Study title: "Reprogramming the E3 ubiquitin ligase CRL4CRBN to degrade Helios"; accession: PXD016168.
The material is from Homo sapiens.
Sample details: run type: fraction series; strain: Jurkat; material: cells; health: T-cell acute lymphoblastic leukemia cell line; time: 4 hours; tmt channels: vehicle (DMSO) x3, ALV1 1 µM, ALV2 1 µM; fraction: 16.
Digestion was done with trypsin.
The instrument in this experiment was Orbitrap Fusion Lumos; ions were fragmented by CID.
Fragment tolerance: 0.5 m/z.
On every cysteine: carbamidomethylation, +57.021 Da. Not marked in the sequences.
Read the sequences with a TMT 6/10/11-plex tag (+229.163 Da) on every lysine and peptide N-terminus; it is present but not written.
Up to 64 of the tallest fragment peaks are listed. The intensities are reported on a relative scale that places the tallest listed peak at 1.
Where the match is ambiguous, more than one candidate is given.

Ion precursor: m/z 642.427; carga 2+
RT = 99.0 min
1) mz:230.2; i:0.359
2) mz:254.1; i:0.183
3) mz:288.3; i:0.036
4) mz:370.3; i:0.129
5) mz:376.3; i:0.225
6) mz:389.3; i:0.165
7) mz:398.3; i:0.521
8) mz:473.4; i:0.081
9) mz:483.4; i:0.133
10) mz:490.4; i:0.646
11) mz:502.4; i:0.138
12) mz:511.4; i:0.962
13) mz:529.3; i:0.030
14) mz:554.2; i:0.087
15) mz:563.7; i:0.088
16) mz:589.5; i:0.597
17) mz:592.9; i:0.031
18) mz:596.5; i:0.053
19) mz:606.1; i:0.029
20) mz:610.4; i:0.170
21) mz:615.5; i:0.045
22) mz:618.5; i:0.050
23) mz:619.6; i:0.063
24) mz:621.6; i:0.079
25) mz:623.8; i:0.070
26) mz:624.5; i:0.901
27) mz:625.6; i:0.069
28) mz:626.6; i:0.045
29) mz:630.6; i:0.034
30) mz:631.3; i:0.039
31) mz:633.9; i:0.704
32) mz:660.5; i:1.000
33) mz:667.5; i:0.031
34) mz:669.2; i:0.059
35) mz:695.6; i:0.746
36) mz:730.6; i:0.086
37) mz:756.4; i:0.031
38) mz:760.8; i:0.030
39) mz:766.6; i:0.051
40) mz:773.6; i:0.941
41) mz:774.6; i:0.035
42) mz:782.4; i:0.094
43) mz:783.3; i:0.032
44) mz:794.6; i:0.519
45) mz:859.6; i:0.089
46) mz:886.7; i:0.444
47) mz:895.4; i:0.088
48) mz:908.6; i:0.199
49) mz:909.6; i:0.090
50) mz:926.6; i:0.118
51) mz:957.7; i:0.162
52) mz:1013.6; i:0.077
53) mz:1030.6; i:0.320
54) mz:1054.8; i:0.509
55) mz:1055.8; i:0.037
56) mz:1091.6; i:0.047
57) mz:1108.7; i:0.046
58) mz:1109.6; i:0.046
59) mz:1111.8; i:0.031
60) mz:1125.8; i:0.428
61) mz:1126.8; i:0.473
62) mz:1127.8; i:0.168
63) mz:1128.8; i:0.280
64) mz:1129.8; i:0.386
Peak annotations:
376.3,y1
490.4,y2
589.5,y3
660.5,y4
773.6,y5
886.7,y6
957.7,y7
398.3,b2
511.4,b3
624.5,b4
695.6,b5
794.6,b6
908.6,b7
473.4,y2-NH3
370.3,a2
483.4,a3
596.5,a4
667.5,a5
766.6,a6
633.9,p-H2O++
625.6,b4 isotope
774.6,y5 isotope
909.6,b7 isotope
Best candidate: PALLAVNK [almost certain]
Formula: C54[13C]8H108N12[15N]2O14; Theoretical neutral mass: 1282.8379 Da; Protein: GTP-binding protein 10 (GTPBP10, A4D1E9); Species: Homo sapiens; Neutral mass: 1282.839 Da; Order not shown by the fragments: none